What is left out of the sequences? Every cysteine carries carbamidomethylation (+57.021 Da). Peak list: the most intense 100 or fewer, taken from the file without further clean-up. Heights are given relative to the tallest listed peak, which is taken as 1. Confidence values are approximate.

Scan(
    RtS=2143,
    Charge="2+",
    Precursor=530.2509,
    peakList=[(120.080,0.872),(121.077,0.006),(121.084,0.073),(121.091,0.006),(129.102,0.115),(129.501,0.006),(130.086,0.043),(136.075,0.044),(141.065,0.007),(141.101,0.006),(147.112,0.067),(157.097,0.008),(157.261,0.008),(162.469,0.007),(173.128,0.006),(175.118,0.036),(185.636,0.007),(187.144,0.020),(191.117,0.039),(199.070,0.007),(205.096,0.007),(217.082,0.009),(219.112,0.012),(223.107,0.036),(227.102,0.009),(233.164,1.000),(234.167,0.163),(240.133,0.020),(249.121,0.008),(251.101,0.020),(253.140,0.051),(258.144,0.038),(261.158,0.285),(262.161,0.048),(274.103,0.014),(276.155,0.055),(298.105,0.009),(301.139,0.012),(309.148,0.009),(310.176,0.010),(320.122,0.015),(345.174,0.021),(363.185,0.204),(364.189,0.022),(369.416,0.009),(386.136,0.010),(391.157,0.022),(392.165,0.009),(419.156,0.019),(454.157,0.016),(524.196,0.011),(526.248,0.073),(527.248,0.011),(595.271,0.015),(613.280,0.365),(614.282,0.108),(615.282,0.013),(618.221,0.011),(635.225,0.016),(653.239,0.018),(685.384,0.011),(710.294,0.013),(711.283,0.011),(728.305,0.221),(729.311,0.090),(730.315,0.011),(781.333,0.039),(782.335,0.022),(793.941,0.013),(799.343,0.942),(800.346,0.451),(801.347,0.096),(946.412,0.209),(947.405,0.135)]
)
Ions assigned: a2+ at 233.164; y7+ at 799.343; Imm-F at 120.080; y7+ iso1 at 800.346; y5+ at 613.280; b2+ at 261.158; y6+ at 728.305; y8+ at 946.412; y3+ at 363.185; a2+ iso1 at 234.167; y1-H2O+ at 129.102; y5+ iso1 at 614.282; y7+ iso2 at 801.347; y6+ iso1 at 729.311; y4+ at 526.248; Imm-F iso1 at 121.084; y1+ at 147.112; y2+ at 276.155; b2+ iso1 at 262.161; Imm-Y at 136.075; y1-NH3+ at 130.086; int(FA-CO) at 191.117; y7-H2O+ at 781.333; y2-H2O+ at 258.144; int(SY-CO) at 223.107; y3+ iso1 at 364.189; y7-H2O+ iso1 at 782.335; y3-H2O+ at 345.174; int(SY) at 251.101; y5-H2O+ at 595.271; int(ADS) at 274.103; y6-H2O+ at 710.294; y5+ iso2 at 615.282; int(FA) at 219.112; y6+ iso2 at 730.315; y6-NH3+ at 711.283; y4+ iso1 at 527.248; int(SE) at 217.082; int(SE-H2O) at 199.070
Leading candidate: LFADSYSEK
Posterior probability: 0.99
Mods: none
Chemical formula: C48H70N10O17
Mass error: -4.5 ppm
Bonds covered: 8 of 8
Source protein: EEF1A lysine methyltransferase 3 (EEF1AKMT3, Q96AZ1)
Residues: 22-30
Observed mass: 1058.487 Da

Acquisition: Organism: Homo sapiens. The peptide ions were fragmented by HCD.